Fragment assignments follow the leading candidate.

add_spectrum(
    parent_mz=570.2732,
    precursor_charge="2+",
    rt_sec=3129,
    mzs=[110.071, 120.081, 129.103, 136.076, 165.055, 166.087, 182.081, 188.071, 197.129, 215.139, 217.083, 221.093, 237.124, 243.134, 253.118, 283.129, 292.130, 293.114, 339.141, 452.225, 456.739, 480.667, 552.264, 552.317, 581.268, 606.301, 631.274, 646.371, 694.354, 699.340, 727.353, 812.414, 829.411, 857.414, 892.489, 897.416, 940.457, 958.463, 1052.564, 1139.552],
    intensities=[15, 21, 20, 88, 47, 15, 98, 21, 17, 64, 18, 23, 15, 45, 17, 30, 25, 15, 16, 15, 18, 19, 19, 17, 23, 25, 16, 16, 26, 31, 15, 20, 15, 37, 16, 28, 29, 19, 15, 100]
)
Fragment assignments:
182.081,y(1)
283.129,y(2)
897.416,y(7)
243.134,b(2)
581.268,b(5)
694.354,b(6)
857.414,b(7)
958.463,b(8)
940.457,b(8)-H2O
215.139,a(2)
217.083,int ES
339.141,int SNH
452.225,int SNHI
110.071,Imm-H
136.076,Imm-Y
Proposed sequence: LESNHIYTY
Certainty: 99%
Competing matches: none in contention
PTMs: none; Calculated monoisotopic mass: 1138.5295 Da; Mass error: +2.1 ppm; Share of listed intensity explained: 49%; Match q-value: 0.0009; Protein: Unconventional myosin-Vb (MYO5B, Q9ULV0); Protein's organism: Homo sapiens; Residues whose order the peaks leave open: L1-E2, S3-H5

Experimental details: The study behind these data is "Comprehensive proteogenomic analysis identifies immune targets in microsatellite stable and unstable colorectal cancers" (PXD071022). The sample analysed here came from Homo sapiens. Experimental condition: material: primary tumor tissue (large intestine); clinical group: colorectal adenocarcinoma; extract: HLA class I peptides (W6/32 immunoprecipitation). No protease was added before measurement. Instrument = Orbitrap Ascend.